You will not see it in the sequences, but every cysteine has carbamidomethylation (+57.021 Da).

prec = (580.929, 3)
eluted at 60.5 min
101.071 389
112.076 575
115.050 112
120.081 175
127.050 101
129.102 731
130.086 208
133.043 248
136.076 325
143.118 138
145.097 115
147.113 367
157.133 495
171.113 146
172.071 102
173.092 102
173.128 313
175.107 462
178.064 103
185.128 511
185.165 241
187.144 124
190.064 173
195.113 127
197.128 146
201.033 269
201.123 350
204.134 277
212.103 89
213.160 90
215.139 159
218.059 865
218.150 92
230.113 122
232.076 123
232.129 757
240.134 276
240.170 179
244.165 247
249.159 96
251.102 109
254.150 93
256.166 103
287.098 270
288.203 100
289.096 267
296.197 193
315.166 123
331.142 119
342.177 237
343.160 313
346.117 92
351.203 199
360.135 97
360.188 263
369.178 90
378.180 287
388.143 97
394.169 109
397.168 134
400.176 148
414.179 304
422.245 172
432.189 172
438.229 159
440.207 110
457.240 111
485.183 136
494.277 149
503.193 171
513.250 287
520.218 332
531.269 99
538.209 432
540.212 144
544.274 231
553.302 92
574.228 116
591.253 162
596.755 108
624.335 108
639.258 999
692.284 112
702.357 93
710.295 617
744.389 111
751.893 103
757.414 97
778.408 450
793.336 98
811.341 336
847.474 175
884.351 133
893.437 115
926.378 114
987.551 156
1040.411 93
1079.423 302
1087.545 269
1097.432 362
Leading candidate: GCITVIGGGDTATCCAK
How sure: confident, 99%
Modifications: only the fixed ones | Formula: C68H117N21O26S3 | Residues whose order the peaks leave open: G1-C2, V5-I6
Fragment assignments: 147.113 is y1; 218.150 is y2; 378.180 is y3; 538.209 is y4; 639.258 is y5; 710.295 is y6; 811.341 is y7; 926.378 is y8; 1040.411 is y10; 1097.432 is y11; 218.059 is b2; 331.142 is b3; 432.189 is b4; 129.102 is y1-18; 130.086 is y1-17; 201.123 is y2-17; 692.284 is y6-18; 793.336 is y7-18; 397.168 is y7-18^2; 1079.423 is y11-18; 540.212 is y11-18^2; 596.755 is y12-18^2; 414.179 is b4-18; 513.250 is b5-18; 190.064 is a2; 172.071 is int. GGG; 287.098 is int. GGGD; 133.043 is Imm-C(cam)

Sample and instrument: Organism of origin: Homo sapiens. The proteins had been digested by trypsin. For these spectra the fragmentation method was HCD.